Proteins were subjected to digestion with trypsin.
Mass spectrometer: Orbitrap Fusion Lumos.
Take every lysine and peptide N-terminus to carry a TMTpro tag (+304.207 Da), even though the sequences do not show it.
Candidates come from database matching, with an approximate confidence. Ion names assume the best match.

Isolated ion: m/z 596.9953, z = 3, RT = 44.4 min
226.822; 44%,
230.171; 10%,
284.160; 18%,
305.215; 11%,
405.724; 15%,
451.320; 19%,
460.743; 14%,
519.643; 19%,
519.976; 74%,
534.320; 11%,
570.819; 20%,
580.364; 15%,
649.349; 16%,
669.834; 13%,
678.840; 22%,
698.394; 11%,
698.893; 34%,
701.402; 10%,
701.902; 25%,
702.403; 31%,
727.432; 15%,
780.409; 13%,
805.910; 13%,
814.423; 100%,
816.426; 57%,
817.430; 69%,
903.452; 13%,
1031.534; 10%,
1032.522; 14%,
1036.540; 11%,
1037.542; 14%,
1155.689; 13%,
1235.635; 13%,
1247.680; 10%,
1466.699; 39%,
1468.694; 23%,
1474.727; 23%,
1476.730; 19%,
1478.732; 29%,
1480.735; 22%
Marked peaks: y1+ 451.320, y2+ 580.364, y3+ 727.432, y7++ 570.819, b3+ 534.320, b4+ 649.349, b6++ 460.743, b10++ 669.834, b6-NH3+ 903.452, intact tag 305.215
Peptide: SAADRDAAFEK
Certainty: good
Mods: only the fixed ones
Elemental formula: C65[13C]14H127N17[15N]4O25
Backbone bonds with an ion: 6 of 10
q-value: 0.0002
Neutral mass: 1787.964 Da
Residues whose order the peaks leave open: S1-A3, R5-D6